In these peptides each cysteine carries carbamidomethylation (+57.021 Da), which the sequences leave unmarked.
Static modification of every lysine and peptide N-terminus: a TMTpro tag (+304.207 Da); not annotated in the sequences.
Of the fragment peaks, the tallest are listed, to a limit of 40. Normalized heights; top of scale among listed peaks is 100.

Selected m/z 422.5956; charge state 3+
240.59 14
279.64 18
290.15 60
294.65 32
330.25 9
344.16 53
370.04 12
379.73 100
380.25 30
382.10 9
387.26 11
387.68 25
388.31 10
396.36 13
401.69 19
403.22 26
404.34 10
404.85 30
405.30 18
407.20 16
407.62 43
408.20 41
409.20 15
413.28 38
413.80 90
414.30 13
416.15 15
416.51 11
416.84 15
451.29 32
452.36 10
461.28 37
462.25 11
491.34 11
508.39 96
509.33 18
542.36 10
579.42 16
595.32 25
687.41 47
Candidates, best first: {"DAPVAGK": "99%"}
Mods: only the fixed ones
Formula: C44[13C]14H98N10[15N]4O16
Share of listed intensity explained: 40%
Bonds covered: 4 of 6
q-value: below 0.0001
Precursor neutral mass: 1264.765 Da
Identified fragments: 344.16 [b4++], 379.73 [b5++], 408.20 [b6++], 416.84 [precursor-H2O+++], 451.29 [y1], 452.36 [y1 iso1], 491.34 [b2], 508.39 [y2], 509.33 [y2 iso1], 579.42 [y3], 687.41 [b4]

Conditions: The sample originates from Streptomyces formicae. The sample: material: whole-cell biomass; medium: SFM agar; time: 5 days growth. The peptides come from proteins digested with trypsin. Fragmentation by CID; spectra measured on Orbitrap Eclipse. Low-resolution MS/MS; allow 0.5 m/z on fragment masses.